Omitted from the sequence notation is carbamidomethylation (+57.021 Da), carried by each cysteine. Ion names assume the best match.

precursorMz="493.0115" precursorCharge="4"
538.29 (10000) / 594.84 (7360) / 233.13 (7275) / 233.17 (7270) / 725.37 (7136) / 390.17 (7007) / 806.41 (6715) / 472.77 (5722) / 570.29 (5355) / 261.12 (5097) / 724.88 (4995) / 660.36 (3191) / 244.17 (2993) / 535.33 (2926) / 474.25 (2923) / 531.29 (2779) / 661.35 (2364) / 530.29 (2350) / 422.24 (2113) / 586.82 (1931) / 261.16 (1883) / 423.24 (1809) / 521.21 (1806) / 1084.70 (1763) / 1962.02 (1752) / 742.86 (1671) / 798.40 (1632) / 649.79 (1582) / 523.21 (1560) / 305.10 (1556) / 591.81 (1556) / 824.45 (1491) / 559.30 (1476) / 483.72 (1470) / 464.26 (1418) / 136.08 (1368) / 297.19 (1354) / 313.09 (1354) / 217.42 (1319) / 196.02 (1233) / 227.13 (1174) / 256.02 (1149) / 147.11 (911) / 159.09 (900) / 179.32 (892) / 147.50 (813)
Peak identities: 147.11 [y1], 423.24 [y7²⁺], 472.77 [y8²⁺], 538.29 [y9²⁺], 594.84 [y10²⁺], 660.36 [y11²⁺], 724.88 [y12²⁺], 806.41 [y13²⁺], 261.16 [b2], 570.29 [b14³⁺], 464.26 [y8-NH3²⁺], 233.17 [a2], 233.13 [PY-CO internal], 261.12 [PY internal], 390.17 [PYE internal], 521.21 [PYEM internal], 136.08 [immonium Y], 725.37 [y12²⁺ 13C]
Candidate: IFPYEMLMVTNRGRNK (confident, 99%)
PTMs: none
Theoretical neutral mass: 1968.0074 Da
Error: +4.8 ppm
Matched intensity: 64%
Bond coverage: 10 of 15
Protein match: Actin-binding LIM protein 1 (ABLIM1, O14639)
Protein positions: 715-730

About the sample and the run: The material is from Homo sapiens. Experimental condition: strain: U2OS; extract: His10-SUMO-2 conjugate purification (denaturing). Enzyme used for proteolysis: trypsin. Ion dissociation was performed by HCD.